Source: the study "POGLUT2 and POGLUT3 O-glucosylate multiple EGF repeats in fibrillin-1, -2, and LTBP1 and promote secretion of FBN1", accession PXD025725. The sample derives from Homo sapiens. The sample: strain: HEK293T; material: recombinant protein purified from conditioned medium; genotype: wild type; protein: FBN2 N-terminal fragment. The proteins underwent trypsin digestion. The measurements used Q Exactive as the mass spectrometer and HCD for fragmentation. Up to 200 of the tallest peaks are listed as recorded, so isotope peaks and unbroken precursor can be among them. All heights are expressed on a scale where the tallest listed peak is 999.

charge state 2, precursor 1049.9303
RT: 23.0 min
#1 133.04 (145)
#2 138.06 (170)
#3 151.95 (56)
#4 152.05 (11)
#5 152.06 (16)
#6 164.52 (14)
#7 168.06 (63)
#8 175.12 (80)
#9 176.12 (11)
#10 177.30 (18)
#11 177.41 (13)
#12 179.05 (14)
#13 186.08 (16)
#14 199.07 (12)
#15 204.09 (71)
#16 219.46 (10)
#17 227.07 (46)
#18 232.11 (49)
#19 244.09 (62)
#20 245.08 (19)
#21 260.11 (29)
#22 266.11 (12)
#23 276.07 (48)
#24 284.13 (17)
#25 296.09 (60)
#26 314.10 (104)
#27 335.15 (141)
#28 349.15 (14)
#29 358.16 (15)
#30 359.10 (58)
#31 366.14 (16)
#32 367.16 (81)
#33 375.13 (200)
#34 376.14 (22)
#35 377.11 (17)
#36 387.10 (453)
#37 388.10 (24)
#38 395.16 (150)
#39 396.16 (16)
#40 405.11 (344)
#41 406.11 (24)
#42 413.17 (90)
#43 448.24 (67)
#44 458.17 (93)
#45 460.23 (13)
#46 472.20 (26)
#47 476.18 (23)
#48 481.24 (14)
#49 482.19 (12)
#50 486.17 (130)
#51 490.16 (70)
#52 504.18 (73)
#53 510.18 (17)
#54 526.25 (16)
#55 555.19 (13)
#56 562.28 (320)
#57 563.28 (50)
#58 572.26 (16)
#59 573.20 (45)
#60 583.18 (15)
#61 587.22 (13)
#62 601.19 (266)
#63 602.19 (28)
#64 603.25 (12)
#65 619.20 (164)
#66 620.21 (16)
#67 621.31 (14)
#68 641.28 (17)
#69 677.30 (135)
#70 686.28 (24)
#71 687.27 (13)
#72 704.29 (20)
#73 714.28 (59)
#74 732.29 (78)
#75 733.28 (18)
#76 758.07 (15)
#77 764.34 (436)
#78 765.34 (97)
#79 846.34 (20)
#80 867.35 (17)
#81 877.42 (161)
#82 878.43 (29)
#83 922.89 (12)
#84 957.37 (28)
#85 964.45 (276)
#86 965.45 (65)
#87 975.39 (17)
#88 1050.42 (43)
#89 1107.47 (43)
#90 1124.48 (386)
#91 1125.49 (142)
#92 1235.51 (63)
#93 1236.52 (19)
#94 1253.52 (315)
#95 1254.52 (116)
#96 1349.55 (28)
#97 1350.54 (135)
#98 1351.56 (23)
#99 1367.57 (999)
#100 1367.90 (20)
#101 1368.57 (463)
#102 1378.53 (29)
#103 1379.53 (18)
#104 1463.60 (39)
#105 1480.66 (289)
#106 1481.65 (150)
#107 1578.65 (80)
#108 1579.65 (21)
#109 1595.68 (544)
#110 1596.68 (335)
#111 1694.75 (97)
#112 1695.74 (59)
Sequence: EDC(cam)VDINEC(cam)SLSDNLC(cam)R [99%]
PTMs: carbamidomethylation on C3, carbamidomethylation on C9 and carbamidomethylation on C16
Chemical formula: C80H131N25O35S3
Calculated monoisotopic mass: 2097.8402 Da
Precursor error: +2.8 ppm
Backbone bonds with an ion: 15 of 16
Protein: Fibrillin-2 (FBN2, P35556)
Location: 1196-1212
Protein's organism: Homo sapiens
Neutral mass: 2097.846 Da
Fragment assignments: 1367.57 (y11); 1595.68 (y13); 1368.57 (y11 iso1); 387.10 (b3-H2O); 764.34 (y6); 1124.48 (y9); 405.11 (b3); 1596.68 (y13 iso1); 562.28 (y4); 1253.52 (y10); 1480.66 (y12); 964.45 (y8); 601.19 (b5-H2O); 375.13 (internal-DC(cam)V); 619.20 (b5); 877.42 (y7); 133.04 (C(cam) immonium); 1125.49 (y9 iso1); 335.15 (y2); 677.30 (y5); 1350.54 (y11-NH3); 486.17 (b4-H2O); 1254.52 (y10 iso1); 765.34 (y6 iso1); 1694.75 (y14); 175.12 (y1); 1578.65 (y13-NH3); 732.29 (b6); 504.18 (b4); 490.16 (internal-DC(cam)VD); 448.24 (y3); 965.45 (y8 iso1); 1235.51 (y10-H2O); 244.09 (internal-NE); 1695.74 (y14 iso1); 714.28 (b6-H2O); 563.28 (y4 iso1); 232.11 (internal-C(cam)V-CO); 276.07 (internal-DC(cam)); 227.07 (b2-H2O); 1107.47 (y9-NH3); 260.11 (internal-C(cam)V); 878.43 (y7 iso1); 1349.55 (y11-H2O); 957.37 (b8-H2O); 602.19 (b5-H2O iso1); 472.20 (internal-DINE); 406.11 (b3 iso1); 388.10 (b3-H2O iso1); 476.18 (a4); 1351.56 (y11-NH3 iso1); 376.14 (internal-DC(cam)V iso1); 1579.65 (y13-NH3 iso1); 846.34 (b7); 704.29 (a6); 1236.52 (y10-H2O iso1); 245.08 (b2); 975.39 (b8); 377.11 (a3); 620.21 (b5 iso1); 176.12 (y1 iso1)